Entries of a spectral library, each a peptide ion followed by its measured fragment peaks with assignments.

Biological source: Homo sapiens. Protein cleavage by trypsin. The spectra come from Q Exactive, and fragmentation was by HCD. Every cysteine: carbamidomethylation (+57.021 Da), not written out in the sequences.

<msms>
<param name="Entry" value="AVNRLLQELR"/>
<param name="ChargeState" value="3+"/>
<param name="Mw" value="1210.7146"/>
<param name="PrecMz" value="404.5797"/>
<mz_values>101.071 102.055 110.071 112.087 115.086 116.070 129.102 137.071 143.118 147.112 158.092 171.113 173.128 175.119 180.113 211.180 221.132 251.067 254.124 256.165 258.108 263.676 264.151 271.151 271.176 284.700 288.203 320.218 356.240 367.208 370.219 384.235 399.234 401.261 417.245 441.256 464.290 469.322 483.303 497.318 504.287 512.304 512.798 521.311 526.346 526.795 527.294 528.275 545.303 554.340 562.335 570.845 625.376 639.428 658.387 667.424 726.424 737.392 754.418 771.470 839.507 853.487 867.502 885.515</mz_values>
<intensity_values>3 3 3 2 2 2 3 3 56 2 6 10 2 20 2 2 3 8 7 2 2 8 2 4 3 2 33 6 3 2 2 2 2 3 12 11 3 2 2 4 2 2 18 100 3 3 4 6 23 9 3 26 4 2 10 4 7 3 16 9 2 3 4 2</intensity_values>
<label>"immonium Q" "immonium E" "" "immonium R-17" "" "" "" "" "a_2" "" "y_1-17" "b_2" "" "y_1" "" "" "b_4(2+)" "" "" "" "int(QE)" "" "y_4-18(2+)" "int(NR)" "y_2-17" "" "y_2" "" "" "" "int(VNR)" "int(NRL)" "y_3-18" "" "y_3" "b_4" "y_7(2+)" "" "int(VNRL)" "int(NRLL)" "" "y_8-18(2+)" "y_8-17(2+)" "y_8(2+)" "a_5" "" "y_4-18" "y_4-17" "y_4" "b_5" "y_9-17(2+)" "y_9(2+)" "" "a_6" "y_5" "b_6" "" "" "" "y_6" "" "" "" ""</label>
</msms>
Assignment confidence: almost certain, 99%

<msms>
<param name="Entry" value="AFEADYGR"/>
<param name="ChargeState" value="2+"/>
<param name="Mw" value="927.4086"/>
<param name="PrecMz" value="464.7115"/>
<mz_values>101.071 102.055 110.071 112.087 115.086 120.081 129.065 129.102 130.086 133.042 136.075 147.113 154.097 155.081 158.092 167.118 172.108 173.128 175.119 182.092 183.055 183.076 191.118 195.112 200.138 215.113 215.138 218.149 219.112 221.128 226.118 232.140 235.107 236.108 246.155 249.123 277.118 283.174 298.104 303.877 323.700 348.154 361.025 365.192 378.176 395.203 400.679 409.217 447.199 450.749 455.214 473.319 478.275 510.229 572.332 581.266 613.307 692.298 701.320 701.430 705.385 706.392 710.308 728.332</mz_values>
<intensity_values>4 6 22 4 3 100 3 32 7 3 18 8 4 7 6 8 3 4 23 3 10 4 60 3 3 4 3 3 16 5 3 7 3 5 3 8 5 3 5 3 8 3 4 4 3 42 4 4 4 4 7 3 3 12 5 36 9 11 3 5 2 6 60 10</intensity_values>
<label>"" "immonium E" "" "immonium R-17" "" "immonium F" "" "" "" "" "immonium Y" "" "" "" "y_1-17" "" "" "" "y_1" "" "" "" "a_2" "" "" "y_2-17" "" "" "b_2" "" "" "y_2" "" "" "" "int(FE-28)" "int(FE)" "" "" "" "" "b_3" "" "" "y_3-17" "y_3" "" "" "" "" "" "" "" "y_4" "" "y_5" "" "y_6-18" "" "" "" "" "y_6" ""</label>
</msms>
Assignment confidence: almost certain, 99%

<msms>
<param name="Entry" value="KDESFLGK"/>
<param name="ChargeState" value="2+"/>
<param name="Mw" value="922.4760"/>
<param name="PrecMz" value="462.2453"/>
<mz_values>101.108 102.055 110.071 120.081 129.102 130.086 136.075 141.102 147.112 169.097 175.118 186.123 187.107 199.107 204.134 209.092 215.102 226.118 227.102 230.149 233.165 235.108 241.129 244.129 245.077 248.160 258.156 314.097 316.150 317.218 332.108 346.139 347.228 356.145 359.027 364.149 419.170 434.250 443.179 444.242 445.227 453.731 464.286 479.175 532.253 551.318 562.248 564.266 572.233 574.332 579.278 589.259 590.243 592.260 607.271 662.350 680.359 689.356 692.359 702.344 720.353 777.373 795.385 805.374</mz_values>
<intensity_values>6 3 3 13 100 28 15 4 40 3 4 18 19 4 59 4 12 6 8 9 3 4 4 8 5 46 5 13 6 25 10 5 8 4 4 5 3 17 4 5 7 29 8 7 6 14 5 3 6 4 4 6 5 4 14 6 25 4 7 4 8 6 83 3</intensity_values>
<label>"a_1" "immonium E" "" "immonium F" "y_1-18" "y_1-17" "" "" "y_1" "" "" "y_2-18" "y_2-17" "" "y_2" "" "" "b_2-18" "b_2-17" "" "" "int(SF)" "" "b_2" "int(DE)" "" "" "int(DES-18)" "" "y_3" "int(DES)" "int(ESF-18)" "" "b_3-17" "" "int(ESF)" "" "" "b_4-17" "" "" "p-17(2+)" "y_4" "int(DESF)" "" "y_5" "" "" "" "" "a_5" "b_5-18" "b_5-17" "" "b_5" "y_6-18" "y_6" "" "a_6" "b_6-18" "b_6" "b_7" "y_7" ""</label>
</msms>
Assignment confidence: almost certain, 99%